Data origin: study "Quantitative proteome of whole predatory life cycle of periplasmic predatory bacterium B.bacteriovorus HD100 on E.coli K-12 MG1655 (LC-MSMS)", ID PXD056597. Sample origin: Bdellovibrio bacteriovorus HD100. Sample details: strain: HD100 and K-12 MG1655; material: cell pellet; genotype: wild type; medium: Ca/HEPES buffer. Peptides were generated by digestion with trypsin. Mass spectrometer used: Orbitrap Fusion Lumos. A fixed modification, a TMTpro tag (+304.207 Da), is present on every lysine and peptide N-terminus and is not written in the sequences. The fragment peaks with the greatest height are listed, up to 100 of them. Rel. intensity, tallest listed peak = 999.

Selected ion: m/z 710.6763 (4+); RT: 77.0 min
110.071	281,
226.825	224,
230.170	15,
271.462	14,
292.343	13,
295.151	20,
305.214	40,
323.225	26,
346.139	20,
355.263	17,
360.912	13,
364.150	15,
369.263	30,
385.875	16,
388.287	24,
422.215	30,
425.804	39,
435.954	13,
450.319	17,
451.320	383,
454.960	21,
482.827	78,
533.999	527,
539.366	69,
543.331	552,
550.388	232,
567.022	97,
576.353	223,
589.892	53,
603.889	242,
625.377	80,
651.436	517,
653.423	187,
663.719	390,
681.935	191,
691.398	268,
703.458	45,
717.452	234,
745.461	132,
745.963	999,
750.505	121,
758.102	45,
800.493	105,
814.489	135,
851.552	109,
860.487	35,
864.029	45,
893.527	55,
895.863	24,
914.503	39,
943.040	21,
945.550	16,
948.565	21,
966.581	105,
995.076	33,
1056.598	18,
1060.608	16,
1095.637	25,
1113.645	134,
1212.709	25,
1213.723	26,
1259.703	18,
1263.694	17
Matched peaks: 451.320 (y1), 550.388 (y2), 651.436 (y3), 750.505 (y4), 851.552 (y5), 966.581 (y6), 1113.645 (y7), 1212.709 (y8), 369.263 (b1²⁺), 425.804 (b2²⁺), 482.827 (b3²⁺), 539.366 (b4²⁺), 603.889 (b5²⁺), 653.423 (b6²⁺), 681.935 (b7²⁺), 717.452 (b8²⁺), 745.963 (b9²⁺), 814.489 (b10²⁺), 543.331 (b10³⁺), 864.029 (b11²⁺), 576.353 (b11³⁺), 625.377 (b12³⁺), 995.076 (b13²⁺), 663.719 (b13³⁺), 948.565 (y6-H2O), 1095.637 (y7-H2O), 346.139 (internal FDT-H2O), 364.150 (internal FDT), 110.071 (H immonium), 305.214 (cleaved tag), 1213.723 (y8 13C)
Proposed peptide: KLNLEVGAGHVFDTVTVK (0.99)
Modified residues: only the fixed ones; Monoisotopic mass: 2838.6789 Da; Mass error: -1.0 ppm; Bond coverage: 17 of 17; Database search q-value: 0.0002; Source protein: Glycine dehydrogenase (decarboxylating) (gcvP, Q6MPZ6); Residues: 375-392; Precursor neutral mass: 2838.676 Da; Order taken from the database: none